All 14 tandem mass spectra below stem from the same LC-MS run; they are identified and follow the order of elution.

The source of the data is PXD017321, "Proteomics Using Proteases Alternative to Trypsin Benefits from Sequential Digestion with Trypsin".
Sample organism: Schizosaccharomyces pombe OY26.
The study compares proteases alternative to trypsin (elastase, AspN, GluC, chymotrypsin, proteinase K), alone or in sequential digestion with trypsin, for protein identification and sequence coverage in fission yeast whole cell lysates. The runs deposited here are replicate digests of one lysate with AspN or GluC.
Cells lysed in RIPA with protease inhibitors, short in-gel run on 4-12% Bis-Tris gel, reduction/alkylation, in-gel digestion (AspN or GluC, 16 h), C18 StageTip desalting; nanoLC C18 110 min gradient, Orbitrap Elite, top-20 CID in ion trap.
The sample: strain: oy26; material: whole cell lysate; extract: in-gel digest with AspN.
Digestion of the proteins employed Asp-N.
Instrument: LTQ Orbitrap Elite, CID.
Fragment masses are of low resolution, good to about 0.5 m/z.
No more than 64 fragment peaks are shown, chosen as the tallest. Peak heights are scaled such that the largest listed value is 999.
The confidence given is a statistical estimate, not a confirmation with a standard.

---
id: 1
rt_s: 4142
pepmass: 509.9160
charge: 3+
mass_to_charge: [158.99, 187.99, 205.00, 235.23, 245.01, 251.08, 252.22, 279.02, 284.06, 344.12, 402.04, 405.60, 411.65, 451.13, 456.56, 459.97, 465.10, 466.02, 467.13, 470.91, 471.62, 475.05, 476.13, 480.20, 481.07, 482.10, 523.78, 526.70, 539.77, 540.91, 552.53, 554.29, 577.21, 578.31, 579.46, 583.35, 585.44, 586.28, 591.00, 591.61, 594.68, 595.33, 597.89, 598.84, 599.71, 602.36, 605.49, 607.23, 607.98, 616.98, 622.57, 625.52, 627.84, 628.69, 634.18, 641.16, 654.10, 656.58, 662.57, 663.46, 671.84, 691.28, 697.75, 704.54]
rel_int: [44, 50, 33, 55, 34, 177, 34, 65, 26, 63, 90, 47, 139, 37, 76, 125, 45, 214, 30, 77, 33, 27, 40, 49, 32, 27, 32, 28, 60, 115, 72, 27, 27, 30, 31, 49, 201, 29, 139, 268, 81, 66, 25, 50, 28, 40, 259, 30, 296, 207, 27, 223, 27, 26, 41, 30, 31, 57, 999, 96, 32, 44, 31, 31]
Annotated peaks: 205.00 y1+, 251.08 a2+, 279.02 b2+, 540.91 b9++, 605.49 b10++, 625.52 y10++, 662.57 b11++
Call: DYPIRHGQIENW
Chance of being right: 90%
Alternative assignments: none close
Share of listed intensity explained: 34%
Protein match: Actin-related protein 3 (act2, P32390)

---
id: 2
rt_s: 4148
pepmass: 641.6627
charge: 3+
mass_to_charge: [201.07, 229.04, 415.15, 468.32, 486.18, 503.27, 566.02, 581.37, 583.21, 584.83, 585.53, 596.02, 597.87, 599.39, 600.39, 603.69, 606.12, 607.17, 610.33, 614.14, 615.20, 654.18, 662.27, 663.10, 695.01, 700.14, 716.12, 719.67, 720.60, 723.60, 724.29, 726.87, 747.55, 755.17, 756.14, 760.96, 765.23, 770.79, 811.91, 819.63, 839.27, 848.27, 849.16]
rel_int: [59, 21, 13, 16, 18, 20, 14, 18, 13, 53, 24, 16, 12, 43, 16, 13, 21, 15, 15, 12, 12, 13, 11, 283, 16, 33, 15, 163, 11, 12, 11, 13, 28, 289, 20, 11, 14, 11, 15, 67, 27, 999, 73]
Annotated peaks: 201.07 a2+, 229.04 b2+, 584.83 y10++, 599.39 b6+, 600.39 b6+ 13C, 663.10 y12++, 719.67 y13++, 755.17 y14++ or b8+, 819.63 y15++, 848.27 y16++
Call: DIGEALGVYGVNNKTHVH
Chance of being right: 99%
Alternative assignments: none close
Share of listed intensity explained: 77%
Protein match: Probable sulfite reductase [NADPH] flavoprotein component (SPCC584.01c, Q09878)

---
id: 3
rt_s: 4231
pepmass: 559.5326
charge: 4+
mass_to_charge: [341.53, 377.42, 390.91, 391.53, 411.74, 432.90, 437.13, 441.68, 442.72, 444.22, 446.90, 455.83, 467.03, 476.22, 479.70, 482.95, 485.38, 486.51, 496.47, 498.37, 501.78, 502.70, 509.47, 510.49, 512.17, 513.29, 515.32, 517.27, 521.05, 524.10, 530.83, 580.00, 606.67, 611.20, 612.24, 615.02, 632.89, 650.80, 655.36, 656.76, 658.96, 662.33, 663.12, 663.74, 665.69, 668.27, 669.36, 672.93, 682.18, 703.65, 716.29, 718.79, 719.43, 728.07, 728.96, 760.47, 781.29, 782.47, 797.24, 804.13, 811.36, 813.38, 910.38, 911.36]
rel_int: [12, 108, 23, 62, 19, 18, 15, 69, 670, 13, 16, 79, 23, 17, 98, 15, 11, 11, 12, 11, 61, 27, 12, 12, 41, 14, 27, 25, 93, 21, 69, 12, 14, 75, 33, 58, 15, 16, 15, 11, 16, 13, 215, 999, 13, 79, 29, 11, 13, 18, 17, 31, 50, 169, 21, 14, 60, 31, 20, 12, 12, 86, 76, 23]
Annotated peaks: 442.72 y11+++, 455.83 b8++, 479.70 y12-H2O+++, 512.17 b4+, 513.29 b4+ 13C, 611.20 b5+, 612.24 b5+ 13C, 615.02 y10++, 663.74 y11++, 668.27 b6+, 669.36 b6+ 13C, 728.07 y12++, 781.29 b7+, 782.47 b7+ 13C, 813.38 y14++, 910.38 b8+, 911.36 b8+ 13C
Call: DHC(cam)VVGIEPNYEGIARHLR
Chance of being right: 90%
Alternative assignments: none close
Share of listed intensity explained: 66%
Protein match: Fumarate hydratase, mitochondrial (fum1, O94552)

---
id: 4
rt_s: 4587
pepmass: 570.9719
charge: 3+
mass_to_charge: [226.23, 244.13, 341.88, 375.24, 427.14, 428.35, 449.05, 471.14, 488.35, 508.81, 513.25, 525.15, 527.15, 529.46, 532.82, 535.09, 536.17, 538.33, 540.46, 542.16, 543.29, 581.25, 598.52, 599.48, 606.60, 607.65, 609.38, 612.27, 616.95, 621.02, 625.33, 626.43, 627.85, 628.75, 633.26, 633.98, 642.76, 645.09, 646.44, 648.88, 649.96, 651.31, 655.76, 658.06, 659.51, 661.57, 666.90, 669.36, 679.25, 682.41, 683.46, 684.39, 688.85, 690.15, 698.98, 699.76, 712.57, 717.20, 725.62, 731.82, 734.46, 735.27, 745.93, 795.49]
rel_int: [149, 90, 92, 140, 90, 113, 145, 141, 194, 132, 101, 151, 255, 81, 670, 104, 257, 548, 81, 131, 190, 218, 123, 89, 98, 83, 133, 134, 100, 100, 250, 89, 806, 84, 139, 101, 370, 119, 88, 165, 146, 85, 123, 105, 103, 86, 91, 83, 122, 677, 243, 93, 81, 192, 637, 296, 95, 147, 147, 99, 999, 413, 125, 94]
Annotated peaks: 244.13 b2+ or y2-H2O+, 375.24 y3+, 428.35 b4+, 449.05 y8++, 488.35 y4+, 513.25 y9++, 532.82 y14+++, 612.27 b11++, 625.33 y5+, 626.43 y5+ 13C, 642.76 y11++, 682.41 y6+, 683.46 y6+ 13C, 698.98 y12++, 725.62 b13++ or y13-H2O++, 734.46 y13++, 795.49 y7+
Call: DKALEEETIGHLLRS
Chance of being right: 99%
Alternative assignments: none close
Share of listed intensity explained: 41%
Protein match: Pre-mRNA-splicing factor brr2 (brr2, Q9UT24)

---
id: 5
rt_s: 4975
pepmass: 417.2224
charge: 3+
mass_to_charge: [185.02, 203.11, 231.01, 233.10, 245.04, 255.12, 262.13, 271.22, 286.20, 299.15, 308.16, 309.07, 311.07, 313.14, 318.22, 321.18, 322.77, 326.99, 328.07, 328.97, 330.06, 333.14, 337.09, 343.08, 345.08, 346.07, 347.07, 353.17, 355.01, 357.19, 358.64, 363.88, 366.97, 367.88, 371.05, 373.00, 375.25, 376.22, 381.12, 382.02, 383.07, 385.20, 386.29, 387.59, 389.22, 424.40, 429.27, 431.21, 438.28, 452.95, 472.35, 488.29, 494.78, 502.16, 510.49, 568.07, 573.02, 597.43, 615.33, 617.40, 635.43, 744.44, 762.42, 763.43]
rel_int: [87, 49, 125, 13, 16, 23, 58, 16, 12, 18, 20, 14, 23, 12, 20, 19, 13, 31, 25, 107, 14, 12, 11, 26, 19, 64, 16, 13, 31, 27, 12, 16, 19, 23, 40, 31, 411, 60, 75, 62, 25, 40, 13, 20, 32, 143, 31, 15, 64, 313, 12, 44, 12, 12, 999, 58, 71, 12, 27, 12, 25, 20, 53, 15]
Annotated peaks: 203.11 a2+, 231.01 b2+, 262.13 y2+, 308.16 b5++, 328.97 b3-NH3+, 346.07 b3+, 357.19 y3-H2O+, 375.25 y3+, 376.22 y3+ 13C, 438.28 b7++, 452.95 y7++, 488.29 y4+, 510.49 y8++, 615.33 b5+, 635.43 y5+, 762.42 b6+, 763.43 b6+ 13C
Call: DDDIRFILSR
Chance of being right: 99%
Alternative assignments: none close
Share of listed intensity explained: 66%
Protein match: Pentafunctional AROM polypeptide (aro1, Q9P7R0)

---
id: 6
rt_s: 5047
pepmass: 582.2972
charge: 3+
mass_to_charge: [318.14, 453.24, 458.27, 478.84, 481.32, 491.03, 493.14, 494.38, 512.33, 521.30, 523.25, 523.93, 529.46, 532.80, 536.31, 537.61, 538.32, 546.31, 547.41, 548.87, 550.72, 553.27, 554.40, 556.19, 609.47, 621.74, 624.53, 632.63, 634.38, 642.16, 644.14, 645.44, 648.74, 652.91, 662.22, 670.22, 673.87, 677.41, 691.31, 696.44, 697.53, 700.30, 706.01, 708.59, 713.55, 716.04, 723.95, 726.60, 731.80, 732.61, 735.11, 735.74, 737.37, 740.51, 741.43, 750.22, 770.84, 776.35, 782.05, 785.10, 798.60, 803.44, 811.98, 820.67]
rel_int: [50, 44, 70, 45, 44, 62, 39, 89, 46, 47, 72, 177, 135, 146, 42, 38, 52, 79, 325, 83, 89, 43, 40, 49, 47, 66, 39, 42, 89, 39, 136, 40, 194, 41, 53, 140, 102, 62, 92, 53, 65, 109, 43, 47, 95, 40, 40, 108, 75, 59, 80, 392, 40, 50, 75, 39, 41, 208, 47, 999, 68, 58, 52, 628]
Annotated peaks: 318.14 b3+, 481.32 b4+, 523.93 b14+++, 529.46 b9++, 547.41 b15+++, 634.38 b11++, 700.30 b12++, 726.60 b13-H2O++, 735.74 b13++, 785.10 b14++, 820.67 b15++
Call: DMAYKPLHTPLMAVAS
Chance of being right: 99%
Alternative assignments: none close
Share of listed intensity explained: 46%
Protein match: Pentafunctional AROM polypeptide (aro1, Q9P7R0)

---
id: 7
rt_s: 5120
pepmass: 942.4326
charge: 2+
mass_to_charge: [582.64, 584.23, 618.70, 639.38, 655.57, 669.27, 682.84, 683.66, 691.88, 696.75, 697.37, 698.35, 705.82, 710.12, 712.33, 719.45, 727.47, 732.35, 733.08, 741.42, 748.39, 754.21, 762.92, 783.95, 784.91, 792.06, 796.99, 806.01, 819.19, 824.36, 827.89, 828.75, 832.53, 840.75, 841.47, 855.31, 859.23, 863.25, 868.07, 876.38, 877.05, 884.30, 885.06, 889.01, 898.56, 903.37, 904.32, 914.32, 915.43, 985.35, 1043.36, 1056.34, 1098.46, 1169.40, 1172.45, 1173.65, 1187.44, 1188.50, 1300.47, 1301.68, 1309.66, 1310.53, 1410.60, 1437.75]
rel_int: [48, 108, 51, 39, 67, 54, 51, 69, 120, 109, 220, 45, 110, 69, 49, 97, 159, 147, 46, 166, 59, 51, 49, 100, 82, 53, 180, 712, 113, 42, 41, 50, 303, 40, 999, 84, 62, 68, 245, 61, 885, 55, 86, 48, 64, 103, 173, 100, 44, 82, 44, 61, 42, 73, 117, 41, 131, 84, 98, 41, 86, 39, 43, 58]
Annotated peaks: 584.23 b5+, 669.27 a6+, 697.37 b6+, 698.35 b6+ 13C, 705.82 b12++, 712.33 y7+, 719.45 y13++, 741.42 b13++, 754.21 b7+, 783.95 y14-H2O++, 806.01 b14++, 832.53 b15-H2O++, 841.47 y8+, 877.05 b16++, 885.06 y16++, 914.32 b8+, 915.43 b8+ 13C, 1043.36 b9+, 1169.40 y11-H2O+, 1172.45 b10+, 1173.65 b10+ 13C, 1187.44 y11+, 1188.50 y11+ 13C, 1300.47 y12+, 1309.66 b11+, 1310.53 b11+ 13C, 1410.60 b12+
Call: DIAFHLGC(cam)EEHTAEAAL
Chance of being right: 99%
Alternative assignments: none close
Share of listed intensity explained: 62%
Protein match: Alcohol dehydrogenase 4 (adh4, Q09669)

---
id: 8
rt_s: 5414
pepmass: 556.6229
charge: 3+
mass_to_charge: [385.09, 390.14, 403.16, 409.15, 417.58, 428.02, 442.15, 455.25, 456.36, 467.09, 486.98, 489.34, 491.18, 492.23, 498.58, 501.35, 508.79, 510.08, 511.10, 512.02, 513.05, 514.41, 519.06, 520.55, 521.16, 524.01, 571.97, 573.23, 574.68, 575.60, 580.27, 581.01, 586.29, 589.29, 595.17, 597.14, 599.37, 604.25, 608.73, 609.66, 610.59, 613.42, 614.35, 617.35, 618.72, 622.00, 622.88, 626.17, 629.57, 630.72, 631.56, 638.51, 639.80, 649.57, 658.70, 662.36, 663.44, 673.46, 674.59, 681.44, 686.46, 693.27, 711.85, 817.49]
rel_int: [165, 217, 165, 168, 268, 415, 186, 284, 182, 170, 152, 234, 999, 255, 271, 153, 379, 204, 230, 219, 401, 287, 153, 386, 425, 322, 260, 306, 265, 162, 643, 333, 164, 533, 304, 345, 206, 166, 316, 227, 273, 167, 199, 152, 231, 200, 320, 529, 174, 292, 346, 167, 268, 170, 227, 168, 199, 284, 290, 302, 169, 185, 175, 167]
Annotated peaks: 390.14 y4+, 489.34 b8++, 491.18 y5+, 492.23 y5+ 13C, 586.29 b5-NH3+ or y6-H2O+, 589.29 b10++, 604.25 y6+, 639.80 b11++, 817.49 b7+
Call: DALRFTLC(cam)SLTTGGR
Chance of being right: 90%
Alternative assignments: none close
Share of listed intensity explained: 17%
Protein match: Valine--tRNA ligase (vas2, O75005)

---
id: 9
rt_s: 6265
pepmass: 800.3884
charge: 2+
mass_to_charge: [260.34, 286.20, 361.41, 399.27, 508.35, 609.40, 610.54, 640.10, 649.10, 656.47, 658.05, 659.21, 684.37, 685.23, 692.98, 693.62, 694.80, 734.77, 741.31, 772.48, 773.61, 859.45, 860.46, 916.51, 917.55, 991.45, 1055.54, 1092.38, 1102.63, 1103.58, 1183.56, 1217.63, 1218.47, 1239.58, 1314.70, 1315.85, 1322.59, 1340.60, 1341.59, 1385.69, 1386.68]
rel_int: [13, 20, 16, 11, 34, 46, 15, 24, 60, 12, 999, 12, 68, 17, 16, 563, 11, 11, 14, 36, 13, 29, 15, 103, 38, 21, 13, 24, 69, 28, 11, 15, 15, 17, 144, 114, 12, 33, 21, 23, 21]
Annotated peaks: 286.20 b3+, 508.35 y4+, 609.40 y5+, 610.54 y5+ 13C, 649.10 y11-H2O++, 658.05 y11++, 684.37 b6+, 685.23 b6+ 13C, 693.62 y12++, 741.31 b7+, 772.48 y6+, 773.61 y6+ 13C, 859.45 y7+, 860.46 y7+ 13C, 916.51 y8+, 917.55 y8+ 13C, 991.45 b9+, 1092.38 b10+, 1102.63 y9+, 1103.58 y9+ 13C, 1239.58 b11+, 1314.70 y11+, 1315.85 y11+ 13C, 1322.59 b12-H2O+, 1340.60 b12+, 1341.59 b12+ 13C, 1385.69 y12+, 1386.68 y12+ 13C
Call: DVAPDWGSYTFTKL
Chance of being right: 99%
Alternative assignments: none close
Share of listed intensity explained: 93%
Protein match: Elongation factor 1-gamma (tef3, P40921)

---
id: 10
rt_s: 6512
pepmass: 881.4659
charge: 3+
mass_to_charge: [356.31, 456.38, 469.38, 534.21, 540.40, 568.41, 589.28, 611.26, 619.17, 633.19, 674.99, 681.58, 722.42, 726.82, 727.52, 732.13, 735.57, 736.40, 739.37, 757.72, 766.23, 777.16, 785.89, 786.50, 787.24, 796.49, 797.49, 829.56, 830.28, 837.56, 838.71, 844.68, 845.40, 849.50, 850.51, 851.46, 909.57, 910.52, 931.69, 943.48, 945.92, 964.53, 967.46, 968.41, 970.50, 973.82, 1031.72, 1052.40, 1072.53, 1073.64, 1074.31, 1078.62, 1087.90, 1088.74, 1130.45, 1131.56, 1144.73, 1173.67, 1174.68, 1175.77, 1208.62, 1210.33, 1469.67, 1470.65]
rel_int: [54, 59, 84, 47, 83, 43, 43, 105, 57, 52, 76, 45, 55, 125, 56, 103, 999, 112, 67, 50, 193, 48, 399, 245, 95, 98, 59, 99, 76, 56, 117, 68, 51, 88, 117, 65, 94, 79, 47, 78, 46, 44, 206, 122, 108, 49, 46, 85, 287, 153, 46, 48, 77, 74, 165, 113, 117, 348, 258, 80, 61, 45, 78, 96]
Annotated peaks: 469.38 y4+, 540.40 y5+, 611.26 y6+, 722.42 y7-NH3+, 726.82 y13-NH3++ or y13-H2O++, 735.57 y13++, 739.37 y7+, 785.89 y14++, 796.49 b8+, 797.49 b8+ 13C, 829.56 b15-H2O++, 838.71 b15++, 909.57 b9+, 943.48 b17-H2O++, 964.53 y17-H2O++, 967.46 y9+, 968.41 y9+ 13C, 1052.40 b19++, 1072.53 b10+, 1073.64 b10+ 13C, 1078.62 b20-H2O++, 1130.45 y10+, 1131.56 y10+ 13C, 1173.67 b11+, 1174.68 b11+ 13C, 1208.62 b22++, 1469.67 y13+
Call: DIGIKGLVLYTPNQYVEQAALEAH
Chance of being right: 99%
Alternative assignments: none close
Share of listed intensity explained: 61%
Protein match: Hydroxymethylglutaryl-CoA synthase (hcs1, P54874)

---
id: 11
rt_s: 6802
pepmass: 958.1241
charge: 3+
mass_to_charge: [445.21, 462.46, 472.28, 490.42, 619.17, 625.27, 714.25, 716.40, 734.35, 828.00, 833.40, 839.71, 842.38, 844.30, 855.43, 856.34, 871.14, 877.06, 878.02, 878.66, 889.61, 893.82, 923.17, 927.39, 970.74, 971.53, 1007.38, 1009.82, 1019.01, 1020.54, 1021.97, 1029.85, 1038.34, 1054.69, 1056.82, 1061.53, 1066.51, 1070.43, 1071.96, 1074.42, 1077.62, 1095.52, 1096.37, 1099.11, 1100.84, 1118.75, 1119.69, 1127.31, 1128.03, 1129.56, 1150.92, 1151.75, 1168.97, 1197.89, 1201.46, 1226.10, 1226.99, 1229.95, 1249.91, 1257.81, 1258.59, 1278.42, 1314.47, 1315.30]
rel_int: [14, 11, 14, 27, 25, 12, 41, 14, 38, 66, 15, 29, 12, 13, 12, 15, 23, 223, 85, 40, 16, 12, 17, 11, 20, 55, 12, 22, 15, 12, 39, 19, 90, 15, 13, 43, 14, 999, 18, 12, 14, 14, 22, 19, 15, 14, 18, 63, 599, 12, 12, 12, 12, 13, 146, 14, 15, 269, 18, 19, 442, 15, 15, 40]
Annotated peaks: 619.17 b6+, 734.35 b7+, 1021.97 y17++, 1070.43 y18++, 1128.03 y19++, 1201.46 b11-H2O+ or y20++, 1229.95 y21++, 1258.59 y22++
Call: DELGGFDPTWTSGFIQIESM(ox)RLRNS
Chance of being right: 90%
Alternative assignments: none close
Share of listed intensity explained: 64%
Protein match: Argininosuccinate synthase (arg12, O94354)

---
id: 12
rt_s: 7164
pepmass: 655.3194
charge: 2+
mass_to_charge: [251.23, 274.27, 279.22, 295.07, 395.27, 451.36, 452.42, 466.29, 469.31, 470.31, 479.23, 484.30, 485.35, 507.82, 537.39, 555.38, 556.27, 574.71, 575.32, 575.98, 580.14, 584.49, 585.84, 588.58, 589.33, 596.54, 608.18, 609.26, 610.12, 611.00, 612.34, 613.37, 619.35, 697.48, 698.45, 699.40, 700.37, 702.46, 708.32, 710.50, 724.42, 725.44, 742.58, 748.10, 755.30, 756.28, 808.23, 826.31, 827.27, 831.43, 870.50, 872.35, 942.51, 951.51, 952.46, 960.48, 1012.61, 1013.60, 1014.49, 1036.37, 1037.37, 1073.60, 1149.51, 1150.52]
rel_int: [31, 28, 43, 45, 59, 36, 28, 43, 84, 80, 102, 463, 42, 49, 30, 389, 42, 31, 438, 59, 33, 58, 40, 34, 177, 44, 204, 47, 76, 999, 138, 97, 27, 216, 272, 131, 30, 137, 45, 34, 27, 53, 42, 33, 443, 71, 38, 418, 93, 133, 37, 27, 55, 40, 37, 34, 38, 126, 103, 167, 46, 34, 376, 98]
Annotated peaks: 251.23 a2+, 274.27 y3+, 279.22 b2+, 466.29 y5-H2O+, 479.23 b4+, 484.30 y5+, 485.35 y5+ 13C, 555.38 y6+, 556.27 y6+ 13C, 580.14 a5+, 608.18 b5+, 609.26 b5+ 13C, 702.46 y7+, 755.30 b6+, 756.28 b6+ 13C, 808.23 b7-H2O+, 826.31 b7+, 827.27 b7+ 13C, 831.43 y8+, 942.51 y9-H2O+, 960.48 y9+, 1013.60 y10-H2O+, 1014.49 y10-H2O+ 13C, 1036.37 b9+, 1037.37 b9+ 13C, 1149.51 b10+, 1150.52 b10+ 13C
Call: DYAEEFAPIIAA
Chance of being right: 99%
Alternative assignments: none close
Share of listed intensity explained: 51%
Protein match: Aconitate hydratase, mitochondrial (SPAC24C9.06c, O13966)

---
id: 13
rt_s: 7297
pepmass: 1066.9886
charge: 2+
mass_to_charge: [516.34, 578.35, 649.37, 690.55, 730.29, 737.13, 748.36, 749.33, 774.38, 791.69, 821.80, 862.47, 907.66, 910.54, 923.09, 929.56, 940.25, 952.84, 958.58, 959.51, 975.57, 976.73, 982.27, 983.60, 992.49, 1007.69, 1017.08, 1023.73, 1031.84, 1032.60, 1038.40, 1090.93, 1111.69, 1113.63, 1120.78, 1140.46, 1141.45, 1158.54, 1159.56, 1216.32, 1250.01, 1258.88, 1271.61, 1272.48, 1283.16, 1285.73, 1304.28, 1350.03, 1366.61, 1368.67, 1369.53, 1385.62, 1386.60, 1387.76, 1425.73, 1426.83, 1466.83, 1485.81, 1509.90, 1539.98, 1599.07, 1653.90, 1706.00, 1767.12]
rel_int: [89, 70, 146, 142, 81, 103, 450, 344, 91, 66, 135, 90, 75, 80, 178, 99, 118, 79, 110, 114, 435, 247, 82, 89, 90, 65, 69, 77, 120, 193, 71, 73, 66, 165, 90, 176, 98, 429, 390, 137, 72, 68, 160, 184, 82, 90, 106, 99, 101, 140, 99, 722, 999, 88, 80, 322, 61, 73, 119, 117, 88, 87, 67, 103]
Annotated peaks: 578.35 y5-NH3+, 649.37 b5+, 730.29 b6-H2O+, 748.36 b6+, 862.47 b7+, 910.54 y8-H2O+, 958.58 b8-NH3+, 975.57 b8+, 976.73 b8+ 13C, 1140.46 y10-H2O+, 1158.54 y10+, 1159.56 y10+ 13C, 1271.61 y11+, 1368.67 y12-NH3+, 1369.53 y12-NH3+ 13C, 1385.62 y12+, 1425.73 b12+, 1466.83 y13-H2O+
Call: DEYQLVNIDDGYLNLM(ox)TT
Chance of being right: 90%
Alternative assignments: none close
Share of listed intensity explained: 40%

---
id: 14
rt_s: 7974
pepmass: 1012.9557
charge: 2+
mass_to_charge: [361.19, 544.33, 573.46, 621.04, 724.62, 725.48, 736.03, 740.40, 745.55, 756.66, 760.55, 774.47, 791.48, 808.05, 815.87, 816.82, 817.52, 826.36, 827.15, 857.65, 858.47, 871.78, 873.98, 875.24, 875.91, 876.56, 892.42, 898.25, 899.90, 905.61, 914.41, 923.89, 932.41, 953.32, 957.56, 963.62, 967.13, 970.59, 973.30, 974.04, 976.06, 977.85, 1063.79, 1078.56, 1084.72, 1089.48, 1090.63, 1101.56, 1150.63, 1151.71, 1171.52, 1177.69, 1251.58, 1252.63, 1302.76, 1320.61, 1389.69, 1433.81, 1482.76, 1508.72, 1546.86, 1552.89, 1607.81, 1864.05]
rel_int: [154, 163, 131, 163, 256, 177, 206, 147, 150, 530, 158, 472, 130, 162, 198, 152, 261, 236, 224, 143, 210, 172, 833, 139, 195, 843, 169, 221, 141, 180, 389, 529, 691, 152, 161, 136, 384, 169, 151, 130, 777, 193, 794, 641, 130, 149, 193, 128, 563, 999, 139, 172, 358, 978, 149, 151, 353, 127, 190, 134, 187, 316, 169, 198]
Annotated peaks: 544.33 b5+, 724.62 y7+, 774.47 b7+, 857.65 b8-H2O+, 1101.56 b10+, 1150.63 y11+, 1251.58 y12+, 1552.89 y15+
Call: DDLEATETPESIMMSLVSG
Chance of being right: 90%
Alternative assignments: none close
Share of listed intensity explained: 13%
Protein match: Eukaryotic translation initiation factor 3 subunit A (tif32, O74760)